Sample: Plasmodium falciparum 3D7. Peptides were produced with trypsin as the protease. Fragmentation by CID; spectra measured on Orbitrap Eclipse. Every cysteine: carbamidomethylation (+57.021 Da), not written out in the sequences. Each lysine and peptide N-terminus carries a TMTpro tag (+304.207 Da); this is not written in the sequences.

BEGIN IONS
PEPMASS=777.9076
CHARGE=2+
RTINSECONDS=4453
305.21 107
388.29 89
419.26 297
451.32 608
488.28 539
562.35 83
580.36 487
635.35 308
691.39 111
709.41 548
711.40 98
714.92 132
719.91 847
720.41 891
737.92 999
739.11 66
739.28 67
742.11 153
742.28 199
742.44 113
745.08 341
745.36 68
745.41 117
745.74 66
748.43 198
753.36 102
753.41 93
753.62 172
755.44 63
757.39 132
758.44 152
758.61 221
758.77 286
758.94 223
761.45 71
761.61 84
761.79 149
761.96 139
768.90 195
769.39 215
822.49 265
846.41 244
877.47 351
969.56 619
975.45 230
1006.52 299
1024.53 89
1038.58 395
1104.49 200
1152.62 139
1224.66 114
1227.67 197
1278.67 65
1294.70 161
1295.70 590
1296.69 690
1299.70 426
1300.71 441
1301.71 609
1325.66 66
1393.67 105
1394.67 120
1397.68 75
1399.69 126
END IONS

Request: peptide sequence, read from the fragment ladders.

The precursor, m/z 777.9076 with charge state 2+, has neutral mass 1553.801 Da.

y ions in order from the C-terminus, measured from water plus a proton (19.018):
y1 451.32: +432.30 = K(+304.21)
y2 580.36: +129.04 = E
y3 709.41: +129.05 = E
y4 822.49: +113.08 = L/I
y5 969.56: +147.07 = F
Whole peptide (MH+) minus the last y ion: 585.25 = a stretch of undetermined residues

Here is the b series, read from the N-terminus and starting from a proton (1.007):
b1 419.26: +418.25 = N with the terminal +304.21
b 846.41: +427.15 = a stretch of undetermined residues
b 975.45: +129.04 = E
b 1104.49: +129.04 = E
The whole peptide (MH+ - H2O) lies 432.31 above the last b ion, matching K(+304.21)

The complement of y 969.56 lies 167.00 from b 419.26: S(+79.97)

The peptide in the match is NS[+79.9663]FIEEK, at 1553.799 Da by calculation. The ladders do not distinguish L from I.

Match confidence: very strong
Peak labels:
305.21 tag ion
419.26 b1
451.32 y1
488.28 b2-H3PO4
562.35 y2-H2O
580.36 y2
635.35 b3-H3PO4
691.39 y3-H2O
709.41 y3
748.43 b4-H3PO4
768.90 precursor-H2O++
769.39 precursor-NH3++
822.49 y4
846.41 b4
877.47 b5-H3PO4
969.56 y5
975.45 b5
1006.52 b6-H3PO4
1038.58 y6-H3PO4
1104.49 b6